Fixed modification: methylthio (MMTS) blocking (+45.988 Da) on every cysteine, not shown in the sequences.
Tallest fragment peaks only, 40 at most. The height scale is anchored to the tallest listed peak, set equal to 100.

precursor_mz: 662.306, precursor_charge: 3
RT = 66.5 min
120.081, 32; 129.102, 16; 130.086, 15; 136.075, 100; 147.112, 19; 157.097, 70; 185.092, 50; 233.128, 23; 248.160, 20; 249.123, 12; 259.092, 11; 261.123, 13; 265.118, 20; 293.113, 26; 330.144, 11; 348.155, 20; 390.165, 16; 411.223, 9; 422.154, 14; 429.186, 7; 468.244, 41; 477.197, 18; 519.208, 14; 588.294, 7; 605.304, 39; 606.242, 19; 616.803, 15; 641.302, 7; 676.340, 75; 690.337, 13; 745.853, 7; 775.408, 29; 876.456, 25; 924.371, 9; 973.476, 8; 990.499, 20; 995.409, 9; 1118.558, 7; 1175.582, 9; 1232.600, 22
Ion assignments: 120.081 -> Imm-F, 129.102 -> y1-H2O, 130.086 -> y1-NH3, 136.075 -> Imm-Y, 147.112 -> y1, 157.097 -> a2, 185.092 -> b2, 233.128 -> internal PY-CO, 248.160 -> y2, 259.092 -> internal EE, 261.123 -> internal PY, 265.118 -> internal YT, 293.113 -> internal YE, 330.144 -> b3-H2O, 348.155 -> b3, 390.165 -> internal PYE, 411.223 -> y3, 422.154 -> internal YEE, 429.186 -> internal AHGY, 468.244 -> y4, 477.197 -> b4, 519.208 -> internal PYEE, 588.294 -> y12 2+, 605.304 -> y5, 606.242 -> b5, 616.803 -> y13 2+, 676.340 -> y6, 690.337 -> y14 2+, 745.853 -> y15-H2O 2+, 775.408 -> y7, 876.456 -> y8, 924.371 -> b9, 973.476 -> y9-NH3, 990.499 -> y9, 995.409 -> b10, 1118.558 -> y11, 1175.582 -> y12, 1232.600 -> y13
Best candidate: SPYEEFGGGANTVAHGYTK (prob. 98%)
Modifications: none
Elemental formula: C88H125N23O30
Calculated mass: 1983.8963 Da
Intensity explained: 98%
Cleavages seen: 17 of 18
Protein's organism: Marchantia polymorpha

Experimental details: Material from Marchantia polymorpha was analysed. Cleavage enzyme: trypsin. Peptides were fragmented with HCD and the spectra were recorded on Orbitrap Exploris 480.